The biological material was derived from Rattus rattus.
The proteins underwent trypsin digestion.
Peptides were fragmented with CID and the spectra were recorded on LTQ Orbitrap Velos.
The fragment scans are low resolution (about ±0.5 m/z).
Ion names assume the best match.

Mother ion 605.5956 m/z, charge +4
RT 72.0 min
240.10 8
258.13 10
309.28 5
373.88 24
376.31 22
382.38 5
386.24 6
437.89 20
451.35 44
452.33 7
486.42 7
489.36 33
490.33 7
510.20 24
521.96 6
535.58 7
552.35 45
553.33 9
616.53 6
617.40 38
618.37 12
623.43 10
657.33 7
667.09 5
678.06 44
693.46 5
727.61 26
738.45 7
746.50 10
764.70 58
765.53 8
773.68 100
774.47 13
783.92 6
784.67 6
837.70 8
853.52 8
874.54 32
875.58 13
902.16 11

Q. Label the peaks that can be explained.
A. 451.35 y1, 552.35 y2, 623.43 y3, 738.45 y4, 853.52 y5, 773.68 y12²⁺, 837.70 y13²⁺, 902.16 y14²⁺, 376.31 b1, 489.36 b2, 617.40 b3, 746.50 b4, 373.88 b4²⁺, 874.54 b5, 437.89 b5²⁺, 678.06 b10²⁺, 727.61 b11²⁺, 783.92 b12²⁺, 452.33 y1 M+1, 490.33 b2 M+1, 553.33 y2 M+1, 618.37 b3 M+1, 875.58 b5 M+1

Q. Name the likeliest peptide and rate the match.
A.
  (+304.21)-ALQEQPVVNAVIDDATK(+304.21) 99%

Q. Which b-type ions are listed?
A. b1, b2, b3, b4, b5, b10, b11 and b12.